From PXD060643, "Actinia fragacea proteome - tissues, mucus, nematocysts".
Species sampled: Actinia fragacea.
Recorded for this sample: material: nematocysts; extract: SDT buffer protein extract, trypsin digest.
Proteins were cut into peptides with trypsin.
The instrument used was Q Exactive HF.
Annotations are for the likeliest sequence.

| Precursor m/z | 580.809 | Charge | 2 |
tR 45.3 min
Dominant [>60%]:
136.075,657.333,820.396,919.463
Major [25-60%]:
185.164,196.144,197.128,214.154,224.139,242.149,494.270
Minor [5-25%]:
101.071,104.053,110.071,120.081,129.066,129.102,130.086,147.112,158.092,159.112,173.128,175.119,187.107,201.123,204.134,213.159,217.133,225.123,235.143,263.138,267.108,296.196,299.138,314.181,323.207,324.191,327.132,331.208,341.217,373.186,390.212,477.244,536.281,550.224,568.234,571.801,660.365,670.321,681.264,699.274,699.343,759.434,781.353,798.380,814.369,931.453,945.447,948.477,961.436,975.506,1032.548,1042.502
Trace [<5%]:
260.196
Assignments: {"a1": 101.071, "immonium Y": 136.075, "y1-NH3": 158.092, "y1": 175.119, "LV-CO internal": 185.164, "LV internal": 213.159, "a2": 214.154, "b2-H2O": 224.139, "b2-NH3": 225.123, "VY-CO internal": 235.143, "b2": 242.149, "VY internal": 263.138, "YY-CO internal": 299.138, "y3-NH3": 314.181, "b3-H2O": 323.207, "b3-NH3": 324.191, "YY internal": 327.132, "y3": 331.208, "b3": 341.217, "y4-NH3": 477.244, "y4": 494.270, "precursor-H2O++": 571.801, "y5": 657.333, "y6": 820.396, "y7": 919.463, "y8": 1032.548}
Match: QLVYYYGVR
Estimated probability: 99%
Runners-up: none close
Bond coverage: 7 of 8
From protein: Aminopeptidase N-like (LOC116293747, A0A6P8HWU7)
Location: 15-23
Precursor neutral mass: 1159.603 Da